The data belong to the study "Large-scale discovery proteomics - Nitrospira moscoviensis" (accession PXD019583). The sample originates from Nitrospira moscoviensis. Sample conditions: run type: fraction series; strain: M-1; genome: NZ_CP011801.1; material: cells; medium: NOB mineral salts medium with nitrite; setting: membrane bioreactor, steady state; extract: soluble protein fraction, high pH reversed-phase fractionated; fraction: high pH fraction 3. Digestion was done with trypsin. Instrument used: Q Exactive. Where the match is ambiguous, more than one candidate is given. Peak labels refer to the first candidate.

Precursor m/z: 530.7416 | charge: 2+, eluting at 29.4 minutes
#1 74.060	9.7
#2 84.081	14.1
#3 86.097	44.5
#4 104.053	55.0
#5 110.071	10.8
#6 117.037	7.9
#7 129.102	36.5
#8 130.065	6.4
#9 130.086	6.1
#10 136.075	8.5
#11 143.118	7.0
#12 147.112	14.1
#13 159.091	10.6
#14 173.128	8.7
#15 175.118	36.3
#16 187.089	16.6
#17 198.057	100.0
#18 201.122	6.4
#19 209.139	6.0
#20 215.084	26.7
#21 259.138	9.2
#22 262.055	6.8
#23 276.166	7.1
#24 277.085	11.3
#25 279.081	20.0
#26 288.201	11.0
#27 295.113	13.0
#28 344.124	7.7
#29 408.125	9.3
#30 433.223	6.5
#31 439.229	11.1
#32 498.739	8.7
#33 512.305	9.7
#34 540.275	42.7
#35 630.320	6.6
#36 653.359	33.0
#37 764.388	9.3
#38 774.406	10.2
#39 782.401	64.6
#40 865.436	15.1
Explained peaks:
m/z 175.118: y1 +R
m/z 276.166: y2 +T
m/z 439.229: y3 +Y
m/z 540.275: y4 +T
m/z 653.359: y5 +I
m/z 782.401: y6 +E
m/z 279.081: b2 +MM[Oxidation]
m/z 408.125: b3 +E
m/z 259.138: y2-NH3
m/z 764.388: y6-H2O
m/z 865.436: y7-CH4SO
m/z 215.084: b2-CH4SO
m/z 344.124: b3-CH4SO
m/z 498.739: prec-CH4SO²⁺
m/z 277.085: int(M[Oxidation]E)
m/z 74.060: imm(T)
m/z 86.097: imm(L/I)
m/z 104.053: imm(M)
m/z 136.075: imm(Y)
Matches:
1) MM[Oxidation]EITYTR | 0.75
2) M[Oxidation]MEITYTR | 0.25
Protein match: DUF1579 domain-containing protein (NITMOv2_0449, A0A0K2G7H0) | Protein's organism: Nitrospira moscoviensis | Neutral mass: 1059.469 Da